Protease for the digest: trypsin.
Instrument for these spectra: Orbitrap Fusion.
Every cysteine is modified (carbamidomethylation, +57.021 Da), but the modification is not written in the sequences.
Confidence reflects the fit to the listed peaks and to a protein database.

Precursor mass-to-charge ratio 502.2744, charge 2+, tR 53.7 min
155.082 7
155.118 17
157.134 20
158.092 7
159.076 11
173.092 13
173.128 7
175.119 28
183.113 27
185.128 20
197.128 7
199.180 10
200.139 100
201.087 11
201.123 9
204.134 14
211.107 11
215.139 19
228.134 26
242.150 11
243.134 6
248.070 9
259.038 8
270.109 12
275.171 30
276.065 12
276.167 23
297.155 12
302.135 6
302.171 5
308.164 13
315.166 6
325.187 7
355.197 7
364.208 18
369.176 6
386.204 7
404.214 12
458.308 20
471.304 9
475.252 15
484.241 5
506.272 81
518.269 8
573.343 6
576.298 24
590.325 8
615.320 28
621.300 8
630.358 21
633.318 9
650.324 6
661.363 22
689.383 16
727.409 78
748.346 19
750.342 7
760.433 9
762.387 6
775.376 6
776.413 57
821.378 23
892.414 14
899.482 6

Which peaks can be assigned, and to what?
200.14 is a2 | 776.41 is y8 | 275.17 is y3 | 228.13 is b2 | 576.30 is y6 | 689.38 is y7 | 475.25 is y5 | 204.13 is y2 | 297.16 is b3-H2O | 404.21 is y4 | 211.11 is b2-NH3 | 386.20 is y4-H2O | 302.14 is internal TAE | 315.17 is b3 | 302.17 is internal SLT

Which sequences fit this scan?
  NLSLTAEAGK, probability 0.99
Further peaks fit a co-eluting peptide: LAAEDPSFR (2+, m/z 503.25): 175.12 is y1 | 185.13 is b2 | 506.27 is y4 | 621.30 is y5 | 750.34 is y6 | 821.38 is y7 | 892.41 is y8